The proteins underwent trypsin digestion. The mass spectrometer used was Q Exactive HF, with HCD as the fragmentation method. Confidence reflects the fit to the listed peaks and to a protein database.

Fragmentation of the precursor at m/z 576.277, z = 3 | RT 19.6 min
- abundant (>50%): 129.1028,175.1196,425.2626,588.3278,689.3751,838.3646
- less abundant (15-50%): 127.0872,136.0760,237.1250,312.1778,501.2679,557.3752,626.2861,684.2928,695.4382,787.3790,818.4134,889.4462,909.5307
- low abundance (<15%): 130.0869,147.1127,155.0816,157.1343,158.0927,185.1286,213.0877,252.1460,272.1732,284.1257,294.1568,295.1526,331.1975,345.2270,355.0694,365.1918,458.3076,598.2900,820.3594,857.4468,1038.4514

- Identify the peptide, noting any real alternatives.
  1. GPGEREPDAETYLHR (prob. 0.99)

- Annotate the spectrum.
  127.0872 (a2), 136.0760 (Imm-Y), 155.0816 (b2), 158.0927 (y1-17), 175.1196 (y1), 213.0877 (int(PD)), 284.1257 (int(PGE)), 295.1526 (y2-17), 312.1778 (y2), 425.2626 (y3), 588.3278 (y4), 598.2900 (a6), 626.2861 (b6), 689.3751 (y5), 818.4134 (y6), 820.3594 (b8-18), 838.3646 (b8), 889.4462 (y7), 1038.4514 (b10)
Further peaks fit a co-eluting peptide: GVHAVWPEQK (2+), giving 147.1127 (y1), 294.1568 (b3), 365.1918 (b4), 501.2679 (y4), 857.4468 (y7)